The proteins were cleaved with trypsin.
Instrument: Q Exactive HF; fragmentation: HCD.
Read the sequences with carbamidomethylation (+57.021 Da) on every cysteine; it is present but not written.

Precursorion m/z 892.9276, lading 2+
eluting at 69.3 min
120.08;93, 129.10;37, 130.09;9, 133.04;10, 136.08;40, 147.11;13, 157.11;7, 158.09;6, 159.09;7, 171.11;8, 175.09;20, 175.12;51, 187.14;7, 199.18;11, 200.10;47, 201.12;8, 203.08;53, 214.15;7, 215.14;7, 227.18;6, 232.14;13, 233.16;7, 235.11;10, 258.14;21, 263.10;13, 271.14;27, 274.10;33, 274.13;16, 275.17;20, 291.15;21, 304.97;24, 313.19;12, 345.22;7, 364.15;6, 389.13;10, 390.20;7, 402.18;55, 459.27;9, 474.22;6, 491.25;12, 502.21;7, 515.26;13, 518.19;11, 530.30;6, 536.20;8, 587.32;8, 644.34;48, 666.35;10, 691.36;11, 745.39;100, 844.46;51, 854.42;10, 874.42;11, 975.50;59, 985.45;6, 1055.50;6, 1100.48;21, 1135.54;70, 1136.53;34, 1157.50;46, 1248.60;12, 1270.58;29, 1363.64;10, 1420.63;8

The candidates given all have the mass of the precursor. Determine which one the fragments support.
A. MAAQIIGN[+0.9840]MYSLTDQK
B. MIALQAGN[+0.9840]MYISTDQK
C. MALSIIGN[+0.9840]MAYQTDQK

The answer is A.

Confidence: 0.98
Ion assignments:
* 147.11 = y1 +K
* 275.17 = y2 +Q
* 390.20 = y3 +D
* 491.25 = y4 +T
* 691.36 = y6 +SL
* 854.42 = y7 +Y
* 985.45 = y8 +M
* 1100.48 = y9 +N[+0.9840]
* 1157.50 = y10 +G
* 1270.58 = y11 +I
* 203.08 = b2 +MA
* 274.13 = b3 +A
* 402.18 = b4 +Q
* 515.26 = b5 +I
* 129.10 = y1-H2O
* 130.09 = y1-NH3
* 258.14 = y2-NH3
* 474.22 = y4-NH3
* 175.09 = a2
* 271.14 = internal AAQ
* 136.08 = imm Y